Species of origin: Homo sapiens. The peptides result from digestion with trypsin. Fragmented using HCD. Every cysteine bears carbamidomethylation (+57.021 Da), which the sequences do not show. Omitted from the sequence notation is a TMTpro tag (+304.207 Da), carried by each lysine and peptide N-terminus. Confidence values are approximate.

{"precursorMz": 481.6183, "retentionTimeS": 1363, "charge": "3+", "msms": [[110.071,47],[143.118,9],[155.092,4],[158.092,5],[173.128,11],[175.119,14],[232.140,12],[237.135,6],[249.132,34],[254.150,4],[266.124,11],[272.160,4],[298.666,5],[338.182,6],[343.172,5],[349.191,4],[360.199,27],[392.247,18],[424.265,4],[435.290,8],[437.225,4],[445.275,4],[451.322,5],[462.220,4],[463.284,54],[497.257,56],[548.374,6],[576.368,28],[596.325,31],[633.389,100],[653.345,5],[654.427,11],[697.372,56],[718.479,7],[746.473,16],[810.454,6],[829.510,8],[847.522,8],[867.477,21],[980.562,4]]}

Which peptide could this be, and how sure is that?
- SALGITVHQGR [0.99]

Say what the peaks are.
175.119 (y1), 232.140 (y2), 360.199 (y3), 497.257 (y4), 249.132 (y4++), 596.325 (y5), 298.666 (y5++), 697.372 (y6), 349.191 (y6++), 810.454 (y7), 867.477 (y8), 980.562 (y9), 392.247 (b1), 463.284 (b2), 576.368 (b3), 633.389 (b4), 746.473 (b5), 847.522 (b6), 158.092 (y1-NH3), 343.172 (y3-NH3), 445.275 (b2-H2O), 829.510 (b6-H2O), 435.290 (a2), 548.374 (a3), 718.479 (a5), 237.135 (int(VH)), 254.150 (int(GIT-H2O)), 266.124 (int(HQ)), 272.160 (int(GIT)), 338.182 (int(TVH)), 110.071 (immonium H)

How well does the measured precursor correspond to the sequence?
Compared with the calculated m/z (481.6181), the error amounts to +0.3 ppm.

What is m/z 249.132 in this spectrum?
m/z 249.132 is y4++: the last 4 residues (HQGR), charge 2+.

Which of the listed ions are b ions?
b1, b2, b3, b4, b5 and b6.